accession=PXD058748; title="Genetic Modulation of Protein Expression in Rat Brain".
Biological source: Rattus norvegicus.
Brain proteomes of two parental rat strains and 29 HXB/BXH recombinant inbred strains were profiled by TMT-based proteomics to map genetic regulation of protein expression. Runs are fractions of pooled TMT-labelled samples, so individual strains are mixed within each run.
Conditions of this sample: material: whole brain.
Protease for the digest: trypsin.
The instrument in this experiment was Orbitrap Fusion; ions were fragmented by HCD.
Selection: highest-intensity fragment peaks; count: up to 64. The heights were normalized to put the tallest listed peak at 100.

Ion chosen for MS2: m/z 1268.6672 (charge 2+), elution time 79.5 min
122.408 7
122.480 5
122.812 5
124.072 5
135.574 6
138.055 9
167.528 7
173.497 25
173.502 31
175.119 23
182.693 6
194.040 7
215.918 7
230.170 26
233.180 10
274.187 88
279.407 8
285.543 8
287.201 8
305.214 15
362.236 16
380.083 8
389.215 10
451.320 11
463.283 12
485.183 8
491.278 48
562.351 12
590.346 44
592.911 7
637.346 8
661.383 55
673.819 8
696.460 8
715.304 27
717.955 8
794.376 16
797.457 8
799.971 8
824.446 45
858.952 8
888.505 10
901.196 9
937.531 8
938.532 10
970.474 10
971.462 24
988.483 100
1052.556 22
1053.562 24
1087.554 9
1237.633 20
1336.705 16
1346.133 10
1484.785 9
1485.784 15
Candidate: [TMTpro]-GEVAYIDGQVLVPPGYGQDVR (confidence 99%)
Elemental formula: C108[13C]7H179N27[15N]2O35
Calculated monoisotopic mass: 2535.3294 Da
Precursor mass error: -3.8 ppm
Backbone bonds with an ion: 15 of 20
Residues whose order the peaks leave open: G8-Q9, G15-Q18
Peaks accounted for: 175.12 -> y1, 274.19 -> y2, 389.22 -> y3, 794.38 -> y7, 988.48 -> y9, 1087.55 -> y10, 1484.79 -> y14, 362.24 -> b1, 491.28 -> b2, 590.35 -> b3, 661.38 -> b4, 824.45 -> b5, 937.53 -> b6, 1052.56 -> b7, 1237.63 -> b9, 1336.71 -> b10, 970.47 -> y9-H2O, 971.46 -> y9-NH3, 463.28 -> a2, 562.35 -> a3, 305.21 -> tag ion, 1053.56 -> b7 M+1, 1485.78 -> y14 M+1